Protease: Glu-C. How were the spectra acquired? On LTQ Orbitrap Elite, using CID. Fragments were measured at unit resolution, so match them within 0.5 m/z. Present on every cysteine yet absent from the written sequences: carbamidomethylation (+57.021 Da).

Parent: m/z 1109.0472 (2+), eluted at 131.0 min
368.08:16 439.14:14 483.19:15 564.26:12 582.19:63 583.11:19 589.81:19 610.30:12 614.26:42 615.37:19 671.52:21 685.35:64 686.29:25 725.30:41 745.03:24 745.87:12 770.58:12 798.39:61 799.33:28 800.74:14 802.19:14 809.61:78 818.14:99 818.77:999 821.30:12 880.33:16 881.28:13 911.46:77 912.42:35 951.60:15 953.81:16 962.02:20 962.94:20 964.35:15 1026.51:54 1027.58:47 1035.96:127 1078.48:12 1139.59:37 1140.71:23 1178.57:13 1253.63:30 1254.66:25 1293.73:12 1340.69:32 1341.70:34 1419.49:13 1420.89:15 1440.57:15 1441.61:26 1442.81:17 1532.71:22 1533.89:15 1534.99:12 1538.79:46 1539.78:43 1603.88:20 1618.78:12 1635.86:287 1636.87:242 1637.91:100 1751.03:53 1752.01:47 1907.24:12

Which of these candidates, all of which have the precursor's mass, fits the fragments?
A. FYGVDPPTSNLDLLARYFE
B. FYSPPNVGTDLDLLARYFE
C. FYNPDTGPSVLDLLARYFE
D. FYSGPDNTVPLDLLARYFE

A (FYGVDPPTSNLDLLARYFE).

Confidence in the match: 0.99
Peak annotations: {"564.26": "b5-H2O+", "582.19": "b5+", "583.11": "b5+ M+1", "614.26": "y4+", "615.37": "y4+ M+1", "685.35": "y5+", "686.29": "y5+ M+1", "798.39": "y6+", "799.33": "y6+ M+1", "809.61": "y14-H2O++", "818.77": "y14++", "911.46": "y7+", "912.42": "y7+ M+1", "1026.51": "y8+", "1035.96": "y18++ or b18++", "1078.48": "b10+", "1139.59": "y9+", "1140.71": "y9+ M+1", "1253.63": "y10+", "1254.66": "y10+ M+1", "1340.69": "y11+", "1441.61": "y12+", "1442.81": "y12+ M+1", "1532.71": "b14+", "1533.89": "b14+ M+1", "1538.79": "y13+", "1539.78": "y13+ M+1", "1603.88": "b15+", "1635.86": "y14+", "1636.87": "y14+ M+1", "1751.03": "y15+", "1752.01": "y15+ M+1"}